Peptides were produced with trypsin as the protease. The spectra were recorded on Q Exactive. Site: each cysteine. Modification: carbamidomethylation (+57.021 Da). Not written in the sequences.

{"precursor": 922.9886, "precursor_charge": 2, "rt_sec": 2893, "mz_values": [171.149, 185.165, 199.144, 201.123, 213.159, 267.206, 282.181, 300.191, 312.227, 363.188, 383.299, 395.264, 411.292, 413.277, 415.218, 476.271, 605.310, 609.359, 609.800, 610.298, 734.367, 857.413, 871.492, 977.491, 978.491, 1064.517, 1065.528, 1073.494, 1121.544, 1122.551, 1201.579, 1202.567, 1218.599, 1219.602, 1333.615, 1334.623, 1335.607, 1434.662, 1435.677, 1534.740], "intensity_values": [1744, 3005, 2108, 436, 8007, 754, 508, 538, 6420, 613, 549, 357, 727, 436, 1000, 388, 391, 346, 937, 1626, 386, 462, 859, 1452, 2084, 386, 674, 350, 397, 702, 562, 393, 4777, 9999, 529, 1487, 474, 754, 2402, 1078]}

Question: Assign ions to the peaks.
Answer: 363.188 -> y3+ | 476.271 -> y4+ | 605.310 -> y5+ | 977.491 -> y8+ | 1064.517 -> y9+ | 1121.544 -> y10+ | 1218.599 -> y11+ | 609.800 -> y11++ | 1333.615 -> y12+ | 1434.662 -> y13+ | 213.159 -> b2+ | 312.227 -> b3+ | 411.292 -> b4+ | 1201.579 -> y11-NH3+ | 609.359 -> b6-H2O+ | 185.165 -> a2+ | 383.299 -> a4+ | 171.149 -> int VV-CO | 199.144 -> int VV | 201.123 -> int VT | 282.181 -> int VVT-H2O | 300.191 -> int VVT | 415.218 -> int VVTD

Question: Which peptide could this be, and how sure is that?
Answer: IVVVTDPGSPFQELSEK, probability 99%

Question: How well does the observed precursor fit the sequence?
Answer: By calculation the m/z is 922.9856, which means an error of +3.2 ppm.

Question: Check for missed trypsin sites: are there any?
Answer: None.